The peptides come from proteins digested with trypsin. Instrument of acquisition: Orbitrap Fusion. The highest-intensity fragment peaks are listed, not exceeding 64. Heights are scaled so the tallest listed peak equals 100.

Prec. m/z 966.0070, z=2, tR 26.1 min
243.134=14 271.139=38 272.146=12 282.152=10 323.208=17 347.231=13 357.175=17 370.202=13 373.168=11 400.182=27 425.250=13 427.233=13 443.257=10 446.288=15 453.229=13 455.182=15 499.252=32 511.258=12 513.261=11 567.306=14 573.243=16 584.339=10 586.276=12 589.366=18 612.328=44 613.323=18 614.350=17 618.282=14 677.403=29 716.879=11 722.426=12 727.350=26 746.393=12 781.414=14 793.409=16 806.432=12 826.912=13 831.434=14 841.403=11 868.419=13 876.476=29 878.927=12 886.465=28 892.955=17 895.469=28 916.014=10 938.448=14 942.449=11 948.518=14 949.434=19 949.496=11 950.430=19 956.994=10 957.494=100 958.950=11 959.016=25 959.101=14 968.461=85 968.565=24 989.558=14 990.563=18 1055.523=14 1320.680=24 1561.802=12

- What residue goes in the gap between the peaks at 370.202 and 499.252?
  The match is glutamate (E): gap 129.050, residue mass 129.043.

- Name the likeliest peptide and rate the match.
  AAQVELDNTLAESNKLSK
Posterior probability: 0.99

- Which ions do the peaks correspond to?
  347.231 y3 | 589.366 y5 | 876.476 y8 | 989.558 y9 | 716.879 y13++ | 1561.802 y14 | 781.414 y14++ | 271.139 b3 | 370.202 b4 | 499.252 b5 | 612.328 b6 | 727.350 b7 | 841.403 b8 | 942.449 b9 | 1055.523 b10 | 892.955 b17++ | 886.465 y16-NH3++ | 584.339 a6 | 956.994 parent-H2O++ | 957.494 parent-NH3++ | 357.175 int. QVE | 443.257 int. SNKL

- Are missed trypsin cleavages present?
  The sequence shows 1: after K15.

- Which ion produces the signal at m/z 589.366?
  The peak at m/z 589.366 comes from y5, that is, the last 5 residues (NKLSK), charge 1+.

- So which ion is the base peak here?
  m/z: 957.494 | Ion: parent-NH3++ | Description: the whole peptide after loss of ammonia